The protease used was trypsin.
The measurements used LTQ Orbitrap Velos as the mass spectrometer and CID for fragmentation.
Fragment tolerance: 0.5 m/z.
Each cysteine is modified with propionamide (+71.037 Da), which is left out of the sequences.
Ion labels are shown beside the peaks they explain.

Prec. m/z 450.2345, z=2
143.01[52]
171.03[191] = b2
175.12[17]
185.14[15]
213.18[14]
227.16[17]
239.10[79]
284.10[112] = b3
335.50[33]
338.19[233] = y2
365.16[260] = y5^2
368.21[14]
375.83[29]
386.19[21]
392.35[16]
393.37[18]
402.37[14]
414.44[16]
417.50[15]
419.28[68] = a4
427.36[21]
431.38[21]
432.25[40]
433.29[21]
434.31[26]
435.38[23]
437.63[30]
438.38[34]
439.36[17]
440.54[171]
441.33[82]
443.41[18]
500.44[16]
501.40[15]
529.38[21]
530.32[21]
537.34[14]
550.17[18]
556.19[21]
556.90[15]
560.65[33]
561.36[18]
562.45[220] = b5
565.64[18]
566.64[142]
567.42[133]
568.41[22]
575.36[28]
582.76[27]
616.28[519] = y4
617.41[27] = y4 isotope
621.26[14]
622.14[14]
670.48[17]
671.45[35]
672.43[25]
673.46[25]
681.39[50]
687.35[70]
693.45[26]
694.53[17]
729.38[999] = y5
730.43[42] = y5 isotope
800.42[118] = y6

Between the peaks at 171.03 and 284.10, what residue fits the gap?
Observed 113.07, residue mass 113.08, matched to leucine or isoleucine (L/I).

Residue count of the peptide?
Its length is 7 residues.

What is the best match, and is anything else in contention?
VALYDYR
Match confidence: very high
Also possible: none found

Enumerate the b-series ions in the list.
b2, b3 and b5.

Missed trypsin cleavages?
No.

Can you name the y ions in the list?
y2, y4, y5 and y6.